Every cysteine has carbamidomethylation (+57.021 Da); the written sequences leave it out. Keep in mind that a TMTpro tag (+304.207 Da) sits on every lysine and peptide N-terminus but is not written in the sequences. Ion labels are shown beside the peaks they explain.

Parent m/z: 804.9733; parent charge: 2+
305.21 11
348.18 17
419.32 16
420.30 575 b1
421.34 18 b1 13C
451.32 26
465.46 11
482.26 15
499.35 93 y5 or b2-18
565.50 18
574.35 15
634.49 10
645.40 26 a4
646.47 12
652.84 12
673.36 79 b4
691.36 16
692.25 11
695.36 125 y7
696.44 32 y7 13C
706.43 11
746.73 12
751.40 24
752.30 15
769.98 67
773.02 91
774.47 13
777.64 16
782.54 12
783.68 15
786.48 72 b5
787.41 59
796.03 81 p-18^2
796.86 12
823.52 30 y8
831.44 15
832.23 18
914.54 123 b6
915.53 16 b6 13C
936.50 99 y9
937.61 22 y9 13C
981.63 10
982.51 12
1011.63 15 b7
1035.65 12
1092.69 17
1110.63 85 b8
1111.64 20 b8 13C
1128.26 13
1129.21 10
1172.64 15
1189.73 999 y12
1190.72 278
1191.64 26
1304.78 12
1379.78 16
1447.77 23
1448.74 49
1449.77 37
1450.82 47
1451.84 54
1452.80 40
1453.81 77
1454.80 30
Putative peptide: DPGVLQPVPLGGR (99%)
Monoisotopic mass: 1607.9320 Da
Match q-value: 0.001
From protein: Zinc finger protein 609 (ZNF609, O15014)
Taxon: Homo sapiens
Observed mass: 1607.932 Da
Order not shown by the fragments: P2-V4, P9-R13

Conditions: Taxon: Homo sapiens. Sample details: strain: HEK293; material: streptavidin pulldown of cell lysate; extract: biotinylated proteins (BASU proximity labelling, streptavidin enrichment); mixed conditions: ZIKV sfRNA-BoxB or control RNA motif, Zika virus or mock infection. The proteins had been digested by trypsin. Instrument: Q Exactive HF; fragmentation: CID. Expect fragment mass errors of up to 0.5 m/z.